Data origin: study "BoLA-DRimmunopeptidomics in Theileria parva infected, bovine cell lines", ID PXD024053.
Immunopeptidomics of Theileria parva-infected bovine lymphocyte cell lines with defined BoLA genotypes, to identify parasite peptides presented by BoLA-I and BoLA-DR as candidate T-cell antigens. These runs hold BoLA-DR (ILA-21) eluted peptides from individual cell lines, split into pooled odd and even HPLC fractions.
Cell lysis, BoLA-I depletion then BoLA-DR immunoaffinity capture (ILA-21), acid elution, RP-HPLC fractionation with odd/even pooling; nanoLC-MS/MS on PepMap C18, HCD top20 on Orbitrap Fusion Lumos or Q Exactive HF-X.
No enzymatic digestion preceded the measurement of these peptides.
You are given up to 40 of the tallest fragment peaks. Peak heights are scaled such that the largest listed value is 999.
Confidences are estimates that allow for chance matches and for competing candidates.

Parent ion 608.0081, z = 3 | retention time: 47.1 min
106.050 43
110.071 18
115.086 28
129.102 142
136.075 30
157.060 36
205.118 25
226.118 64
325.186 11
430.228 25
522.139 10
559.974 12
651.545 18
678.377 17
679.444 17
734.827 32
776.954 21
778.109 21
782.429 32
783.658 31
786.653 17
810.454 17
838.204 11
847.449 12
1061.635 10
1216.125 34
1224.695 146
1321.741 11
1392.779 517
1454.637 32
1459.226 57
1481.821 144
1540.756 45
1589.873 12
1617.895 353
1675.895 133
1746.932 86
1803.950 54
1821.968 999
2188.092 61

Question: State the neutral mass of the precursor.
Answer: First m/z − 1.00728, then × 3: 1821.002 Da.

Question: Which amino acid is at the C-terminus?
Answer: S = serine.

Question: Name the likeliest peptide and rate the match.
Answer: KKSKLEFSIYPAPQVS - near certain, 99%

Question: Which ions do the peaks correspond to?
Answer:
y_1: 106.050
y_2: 205.118
y_4: 430.228
b_2++: 129.102
b_9: 1061.635
b_10: 1224.695
b_11: 1321.741
b_12: 1392.779
b_14: 1617.895
y_15-H2O: 1675.895
internal-PQ: 226.118
internal-PQV: 325.186
imm(Y): 136.075